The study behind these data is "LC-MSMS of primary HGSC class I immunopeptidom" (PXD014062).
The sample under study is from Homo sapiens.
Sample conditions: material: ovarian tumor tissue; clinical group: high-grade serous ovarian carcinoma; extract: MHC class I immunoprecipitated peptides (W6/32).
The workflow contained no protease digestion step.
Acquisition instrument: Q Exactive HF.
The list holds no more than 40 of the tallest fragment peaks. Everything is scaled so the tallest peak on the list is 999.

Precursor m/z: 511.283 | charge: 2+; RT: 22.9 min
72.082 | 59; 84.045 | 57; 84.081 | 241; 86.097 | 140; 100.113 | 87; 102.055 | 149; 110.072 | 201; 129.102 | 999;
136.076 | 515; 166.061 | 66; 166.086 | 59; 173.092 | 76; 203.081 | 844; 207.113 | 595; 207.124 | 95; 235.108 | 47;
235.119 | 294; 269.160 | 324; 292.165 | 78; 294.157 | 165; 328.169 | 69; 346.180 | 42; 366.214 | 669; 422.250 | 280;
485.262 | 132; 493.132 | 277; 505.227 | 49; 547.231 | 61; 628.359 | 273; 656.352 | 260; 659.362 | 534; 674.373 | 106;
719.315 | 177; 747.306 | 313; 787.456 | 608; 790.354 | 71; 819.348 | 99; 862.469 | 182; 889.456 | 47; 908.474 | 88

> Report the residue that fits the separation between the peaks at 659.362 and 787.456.
The distance between the peaks is 128.094, which fits the residue mass of lysine (K), 128.095.

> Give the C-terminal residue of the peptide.
L/I, leucine or isoleucine.

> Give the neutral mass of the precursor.
Take the m/z, subtract 1.00728, multiply what remains by 2, and you get 1020.551 Da.

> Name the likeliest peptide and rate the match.
AYKGVHPHI, probability 0.99

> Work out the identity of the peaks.
y2 (269.160), y3 (366.214), y6 (659.362), y7 (787.456), b2 (235.108), b6 (656.352), y4-H2O (485.262), a2 (207.113), a6 (628.359), internal HP-CO (207.124), internal HP (235.119), internal YK (292.165), internal GVH (294.157), internal KGVH (422.250), immonium V (72.082), immonium K-NH3 (84.081), immonium L/I (86.097), immonium H (110.072), immonium Y (136.076)